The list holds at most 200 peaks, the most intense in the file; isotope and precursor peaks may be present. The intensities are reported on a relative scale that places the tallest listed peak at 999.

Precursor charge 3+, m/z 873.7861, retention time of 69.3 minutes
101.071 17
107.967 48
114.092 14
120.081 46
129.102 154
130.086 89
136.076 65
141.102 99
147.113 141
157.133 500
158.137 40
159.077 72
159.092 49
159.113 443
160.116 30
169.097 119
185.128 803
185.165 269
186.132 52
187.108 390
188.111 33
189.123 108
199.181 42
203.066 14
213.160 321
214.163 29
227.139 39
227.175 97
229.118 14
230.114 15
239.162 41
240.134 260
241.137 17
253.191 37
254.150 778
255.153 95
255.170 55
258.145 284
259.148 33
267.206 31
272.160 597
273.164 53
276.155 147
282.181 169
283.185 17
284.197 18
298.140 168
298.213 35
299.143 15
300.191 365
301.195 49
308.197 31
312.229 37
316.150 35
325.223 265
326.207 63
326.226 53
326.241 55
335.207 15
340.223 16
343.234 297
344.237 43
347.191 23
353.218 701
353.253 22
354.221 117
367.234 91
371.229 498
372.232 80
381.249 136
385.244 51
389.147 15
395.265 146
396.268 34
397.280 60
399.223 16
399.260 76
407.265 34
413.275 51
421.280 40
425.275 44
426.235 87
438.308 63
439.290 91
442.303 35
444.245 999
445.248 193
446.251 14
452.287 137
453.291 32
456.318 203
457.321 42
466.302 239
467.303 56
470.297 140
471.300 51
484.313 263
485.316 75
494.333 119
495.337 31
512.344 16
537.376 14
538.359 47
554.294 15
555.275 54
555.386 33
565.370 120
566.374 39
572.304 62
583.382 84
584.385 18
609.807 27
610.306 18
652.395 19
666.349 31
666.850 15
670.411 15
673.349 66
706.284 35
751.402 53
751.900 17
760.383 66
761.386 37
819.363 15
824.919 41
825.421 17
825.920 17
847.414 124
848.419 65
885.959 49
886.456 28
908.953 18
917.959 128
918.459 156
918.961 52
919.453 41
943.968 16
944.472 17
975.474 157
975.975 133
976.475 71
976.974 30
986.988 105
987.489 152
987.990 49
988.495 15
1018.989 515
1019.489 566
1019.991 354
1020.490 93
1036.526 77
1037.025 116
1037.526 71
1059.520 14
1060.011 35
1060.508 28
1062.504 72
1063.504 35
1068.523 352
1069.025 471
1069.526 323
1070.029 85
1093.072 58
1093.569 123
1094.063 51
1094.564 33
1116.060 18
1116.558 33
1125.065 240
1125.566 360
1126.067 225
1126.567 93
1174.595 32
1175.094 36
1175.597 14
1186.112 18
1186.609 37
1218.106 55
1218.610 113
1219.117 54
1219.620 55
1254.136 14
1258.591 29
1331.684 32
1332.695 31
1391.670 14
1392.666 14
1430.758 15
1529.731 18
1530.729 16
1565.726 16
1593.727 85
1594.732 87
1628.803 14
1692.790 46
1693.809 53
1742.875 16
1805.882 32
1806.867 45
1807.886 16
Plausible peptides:
1. LASVLVSDWM(ox)AVIRSQSSTQPAEK	99%
Mods: oxidation on M10 | Intensity explained: 82% | Backbone bonds with an ion: 22 of 23 | Measured neutral mass: 2618.336 Da
Fragment annotation: 444.25 y4, 185.13 b2, 254.15 b3-H2O, 353.22 b4-H2O, 272.16 b3, 1019.49 y18++ M+1, 1018.99 y18++, 157.13 a2, 371.23 b4, 1069.03 y19++ M+1, 159.11 internal SV-CO, 187.11 internal SV, 300.19 internal SVL, 1125.57 y20++ M+1, 1019.99 y18++ M+2, 1068.52 y19++, 1069.53 y19++ M+2, 213.16 internal VL, 343.23 a4, 258.15 y2-H2O, 185.17 internal VL-CO, 484.31 b5, 1125.07 y20++, 466.30 b5-H2O, 1126.07 y20++ M+2, 456.32 a5, 445.25 y4 M+1, 282.18 internal SVL-H2O, 298.14 internal PAE, 975.47 y9, 918.46 y16++ M+1, 129.10 y1-H2O, 987.49 y18-CH4SO++ M+1, 276.16 y2, 147.11 y1, 917.96 y16++, 847.41 y8, 1093.57 y20-CH4SO++ M+1, 565.37 b6-H2O, 169.10 internal PA, 354.22 b4-H2O M+1, 1037.03 y19-CH4SO++ M+1, 1218.61 y11, 986.99 y18-CH4SO++, 141.10 internal PA-CO, 255.15 b3-H2O M+1, 1126.57 y20++ M+3, 1020.49 y18++ M+3, 130.09 y1-NH3, 426.24 y4-H2O, 1070.03 y19++ M+3, 583.38 b6, 372.23 b4 M+1, 1036.53 y19-CH4SO++, 399.26 internal SVLV, 485.32 b5 M+1, 159.08 internal AS, 1062.50 y10, 976.48 y9 M+1, 1037.53 y19-CH4SO++ M+2, 760.38 y7, 673.35 y6, 848.42 y8 M+1, 572.30 y5, 1093.07 y20-CH4SO++, 467.30 b5-H2O M+1, 1218.11 y22++, 1219.62 y11 M+1, 555.28 y5-NH3, 273.16 b3 M+1, 751.40 y14++, 918.96 y16++ M+2, 186.13 b2 M+1, 1094.06 y20-CH4SO++ M+2, 885.96 y16-CH4SO++, 159.09 imm. W, 987.99 y18-CH4SO++ M+2, 301.20 internal SVL M+1, 344.24 a4 M+1, 457.32 a5 M+1, 824.92 y15++, 158.14 a2 M+1, 566.37 b6-H2O M+1, 761.39 y7 M+1, 1186.61 y22-CH4SO++ M+1, 312.23 internal VLV, 1175.09 y21++ M+1, 1060.01 y19-NH3++, 1063.50 y10 M+1, 1116.56 y20-NH3++, 259.15 y2-H2O M+1, 188.11 internal SV M+1, 555.39 a6, 1094.56 y20-CH4SO++ M+3, 1174.60 y21++, 1331.68 y12, 1332.70 y12 M+1, 666.35 y12++, 160.12 internal SV-CO M+1, 214.16 internal VL M+1, 1060.51 y19-NH3++ M+1, 886.46 y16-CH4SO++ M+1, 609.81 y11++, 347.19 y3, 284.20 internal AVI, 610.31 y11++ M+1, 1116.06 y20-H2O++, 1186.11 y22-CH4SO++, 584.39 b6 M+1, 908.95 y16-H2O++, 101.07 imm. Q, 751.90 y14++ M+1, 283.19 internal SVL-H2O M+1, 825.92 y15++ M+2, 825.42 y15++ M+1, 299.14 internal PAE M+1, 666.85 y12++ M+1, 230.11 internal TQ, 554.29 y5-H2O, 389.15 internal SDW, 670.41 b7, 988.50 y18-CH4SO++ M+3, 1430.76 y13, 1175.60 y21++ M+2, 203.07 internal SD, 446.25 y4 M+2, 1059.52 y19-H2O++

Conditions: This one is from Homo sapiens. Experimental condition: material: cells; method: Q Exactive LC-MS/MS. The experiment used HCD for fragmentation.